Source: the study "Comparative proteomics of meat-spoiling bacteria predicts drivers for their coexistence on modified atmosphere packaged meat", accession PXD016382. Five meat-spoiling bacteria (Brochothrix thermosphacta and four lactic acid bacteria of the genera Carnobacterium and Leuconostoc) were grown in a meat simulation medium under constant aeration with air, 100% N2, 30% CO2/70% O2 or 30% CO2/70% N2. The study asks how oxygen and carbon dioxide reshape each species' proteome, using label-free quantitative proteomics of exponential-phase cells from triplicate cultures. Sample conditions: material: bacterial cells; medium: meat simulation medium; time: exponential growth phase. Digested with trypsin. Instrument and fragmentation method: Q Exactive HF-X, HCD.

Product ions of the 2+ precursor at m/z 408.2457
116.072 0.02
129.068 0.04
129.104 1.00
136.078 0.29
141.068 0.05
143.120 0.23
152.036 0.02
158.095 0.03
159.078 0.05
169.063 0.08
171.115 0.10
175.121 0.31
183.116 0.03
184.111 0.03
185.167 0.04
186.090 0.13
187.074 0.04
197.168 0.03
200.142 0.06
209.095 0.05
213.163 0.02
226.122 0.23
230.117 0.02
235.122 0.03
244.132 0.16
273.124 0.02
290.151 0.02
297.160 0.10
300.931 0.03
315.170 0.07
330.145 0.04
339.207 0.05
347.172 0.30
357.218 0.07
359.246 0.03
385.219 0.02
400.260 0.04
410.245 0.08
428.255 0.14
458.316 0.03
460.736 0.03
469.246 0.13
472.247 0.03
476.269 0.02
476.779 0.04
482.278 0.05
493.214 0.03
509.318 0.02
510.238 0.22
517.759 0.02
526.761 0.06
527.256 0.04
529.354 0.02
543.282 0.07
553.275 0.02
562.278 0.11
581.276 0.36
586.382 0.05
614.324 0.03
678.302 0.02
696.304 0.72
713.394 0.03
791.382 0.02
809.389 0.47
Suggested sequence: GATGAVLAR (confidence 90%)
Mods: none
Formula: C34H62N12O11
Precursor mass error: +13.2 ppm
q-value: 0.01
Protein: Peptidase U32 family protein (RAK27_03600, A0AAW9JR09)
Protein's organism: Carnobacterium maltaromaticum
Explained peaks:
m/z 129.068: b2+
m/z 158.095: y1-NH3+
m/z 175.121: y1+
m/z 230.117: b3+
m/z 359.246: y3+
m/z 458.316: y4+
m/z 529.354: y5+
m/z 586.382: y6+
Another precursor seems to contribute: VADKIDAYGDR/3 at m/z 408.21, with b2+ 171.115, y2+ 290.151, y3+ 347.172, y4+ 510.238, y5+ 581.276, y6+ 696.304, b7+ 713.394, y7+ 809.389